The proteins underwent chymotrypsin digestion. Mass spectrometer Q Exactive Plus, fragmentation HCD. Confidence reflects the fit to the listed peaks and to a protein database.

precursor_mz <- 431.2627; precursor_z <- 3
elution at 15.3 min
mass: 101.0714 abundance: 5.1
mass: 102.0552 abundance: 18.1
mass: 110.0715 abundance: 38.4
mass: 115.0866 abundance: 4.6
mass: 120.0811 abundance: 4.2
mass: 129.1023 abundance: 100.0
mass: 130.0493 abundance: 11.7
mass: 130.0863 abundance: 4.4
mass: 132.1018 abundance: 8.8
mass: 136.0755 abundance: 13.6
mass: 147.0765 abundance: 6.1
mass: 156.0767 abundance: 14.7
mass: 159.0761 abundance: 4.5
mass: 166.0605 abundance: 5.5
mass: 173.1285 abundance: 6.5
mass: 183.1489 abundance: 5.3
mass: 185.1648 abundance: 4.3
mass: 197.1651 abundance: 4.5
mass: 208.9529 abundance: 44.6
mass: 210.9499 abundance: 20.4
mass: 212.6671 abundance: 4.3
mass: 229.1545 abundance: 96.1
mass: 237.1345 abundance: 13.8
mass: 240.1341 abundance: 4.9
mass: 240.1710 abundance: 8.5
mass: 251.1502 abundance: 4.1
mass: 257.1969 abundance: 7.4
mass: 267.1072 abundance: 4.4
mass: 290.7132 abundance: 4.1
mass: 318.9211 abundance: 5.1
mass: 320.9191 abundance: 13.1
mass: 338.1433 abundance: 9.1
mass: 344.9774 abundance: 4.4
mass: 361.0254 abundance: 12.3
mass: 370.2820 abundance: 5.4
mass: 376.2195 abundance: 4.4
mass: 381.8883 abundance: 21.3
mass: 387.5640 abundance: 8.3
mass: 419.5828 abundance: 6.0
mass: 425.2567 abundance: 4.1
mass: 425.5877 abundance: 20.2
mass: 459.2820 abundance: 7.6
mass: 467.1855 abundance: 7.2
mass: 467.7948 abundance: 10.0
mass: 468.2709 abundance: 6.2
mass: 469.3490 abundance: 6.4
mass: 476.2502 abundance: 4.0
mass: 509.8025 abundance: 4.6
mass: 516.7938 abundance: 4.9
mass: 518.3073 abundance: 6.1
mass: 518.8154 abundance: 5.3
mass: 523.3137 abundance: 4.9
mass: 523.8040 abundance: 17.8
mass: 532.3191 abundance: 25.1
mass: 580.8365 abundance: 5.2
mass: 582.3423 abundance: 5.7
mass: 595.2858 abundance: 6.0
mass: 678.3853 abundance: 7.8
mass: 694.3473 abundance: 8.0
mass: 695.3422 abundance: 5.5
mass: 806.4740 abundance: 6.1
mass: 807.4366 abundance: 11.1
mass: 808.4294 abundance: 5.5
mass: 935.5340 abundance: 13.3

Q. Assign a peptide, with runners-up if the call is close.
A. KKIVKEAHEPL 99%

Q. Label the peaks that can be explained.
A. 102.0552 imm. E, 110.0715 imm. H, 129.1023 b2++, 132.1018 y1+, 229.1545 y2+, 240.1710 b2-NH3+, 257.1969 b2+, 267.1072 int. HE, 290.7132 b5-NH3++, 338.1433 int. EAH, 370.2820 b3+, 425.2567 parent-H2O+++, 425.5877 parent-NH3+++, 459.2820 b8-NH3++, 467.1855 int. EAHE, 467.7948 b8++, 469.3490 b4+, 523.3137 b9-H2O++, 523.8040 b9-NH3++, 532.3191 b9++, 580.8365 b10++, 582.3423 y10++, 695.3422 y6+

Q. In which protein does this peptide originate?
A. Nucleolar protein 58 (NOP58, Q9Y2X3), residues 77 to 87.

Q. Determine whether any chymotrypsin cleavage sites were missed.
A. Count: 0.